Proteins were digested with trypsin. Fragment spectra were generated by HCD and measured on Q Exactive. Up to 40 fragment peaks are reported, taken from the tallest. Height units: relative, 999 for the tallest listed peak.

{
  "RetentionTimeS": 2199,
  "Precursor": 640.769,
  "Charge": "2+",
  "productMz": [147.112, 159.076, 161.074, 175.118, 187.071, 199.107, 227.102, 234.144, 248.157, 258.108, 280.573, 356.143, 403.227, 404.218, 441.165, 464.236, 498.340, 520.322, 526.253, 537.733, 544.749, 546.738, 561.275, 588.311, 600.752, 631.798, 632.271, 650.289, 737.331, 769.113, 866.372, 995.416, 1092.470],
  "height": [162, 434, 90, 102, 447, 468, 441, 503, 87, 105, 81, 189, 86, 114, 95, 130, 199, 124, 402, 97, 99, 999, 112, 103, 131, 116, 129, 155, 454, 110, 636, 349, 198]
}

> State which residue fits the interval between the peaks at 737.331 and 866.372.
Spacing 129.041 -> glutamate (E), residue mass 129.043.

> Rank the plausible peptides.
* GMPEESGETESK (high, 99%)

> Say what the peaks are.
147.112 = y1, 159.076 = internal-GE-CO, 161.074 = a2, 187.071 = internal-GE, 199.107 = internal-PE-CO, 227.102 = internal-PE, 234.144 = y2, 356.143 = internal-PEE, 464.236 = y4, 537.733 = y10-H2O++, 546.738 = y10++, 737.331 = y7, 866.372 = y8, 995.416 = y9, 1092.470 = y10

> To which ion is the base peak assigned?
The peak at m/z 546.738 is the ion y10++, which here means the last 10 residues (PEESGETESK), charge 2+.